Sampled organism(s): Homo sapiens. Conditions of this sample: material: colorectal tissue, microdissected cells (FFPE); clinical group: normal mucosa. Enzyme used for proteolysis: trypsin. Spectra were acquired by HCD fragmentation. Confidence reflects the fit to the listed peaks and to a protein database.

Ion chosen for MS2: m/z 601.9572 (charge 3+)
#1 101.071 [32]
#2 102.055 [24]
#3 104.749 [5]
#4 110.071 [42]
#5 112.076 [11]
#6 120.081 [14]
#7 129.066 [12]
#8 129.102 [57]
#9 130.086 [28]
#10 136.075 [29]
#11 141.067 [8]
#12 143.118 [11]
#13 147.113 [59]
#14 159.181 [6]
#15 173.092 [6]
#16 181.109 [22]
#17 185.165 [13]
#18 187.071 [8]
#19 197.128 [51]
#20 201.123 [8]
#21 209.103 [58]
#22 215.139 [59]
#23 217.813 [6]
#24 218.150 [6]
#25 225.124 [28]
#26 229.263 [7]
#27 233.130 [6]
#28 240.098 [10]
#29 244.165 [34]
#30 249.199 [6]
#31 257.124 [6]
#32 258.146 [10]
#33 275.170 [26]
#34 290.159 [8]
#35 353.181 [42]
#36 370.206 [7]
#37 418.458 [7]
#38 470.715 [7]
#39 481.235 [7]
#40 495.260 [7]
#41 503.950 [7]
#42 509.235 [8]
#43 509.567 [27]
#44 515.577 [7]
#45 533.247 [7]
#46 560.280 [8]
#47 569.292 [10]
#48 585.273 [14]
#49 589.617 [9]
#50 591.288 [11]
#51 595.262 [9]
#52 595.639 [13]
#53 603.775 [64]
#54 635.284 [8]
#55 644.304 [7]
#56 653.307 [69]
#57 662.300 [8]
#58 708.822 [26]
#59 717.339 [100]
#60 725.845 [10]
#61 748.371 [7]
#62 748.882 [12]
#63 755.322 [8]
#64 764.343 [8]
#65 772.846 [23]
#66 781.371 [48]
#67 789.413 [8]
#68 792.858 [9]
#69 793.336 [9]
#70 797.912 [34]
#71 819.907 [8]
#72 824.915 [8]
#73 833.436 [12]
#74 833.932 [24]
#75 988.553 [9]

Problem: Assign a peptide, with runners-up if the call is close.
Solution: ELQQVREQMEEEQK, very strong, 99%

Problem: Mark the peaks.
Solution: 101.071 -> immonium Q | 102.055 -> a1 | 129.102 -> y1-H2O | 130.086 -> y1-NH3 | 147.113 -> y1 | 215.139 -> a2 | 225.124 -> b2-H2O | 257.124 -> internal QQ | 258.146 -> y2-NH3 | 275.170 -> y2 | 353.181 -> b3-H2O | 370.206 -> internal LQQ | 481.235 -> b4-H2O | 533.247 -> y4 | 595.262 -> y9-NH3++ | 603.775 -> y9++ | 644.304 -> y10-H2O++ | 653.307 -> y10++ | 662.300 -> y5 | 708.822 -> y11-NH3++ | 717.339 -> y11++ | 772.846 -> y12-NH3++ | 781.371 -> y12++ | 793.336 -> y6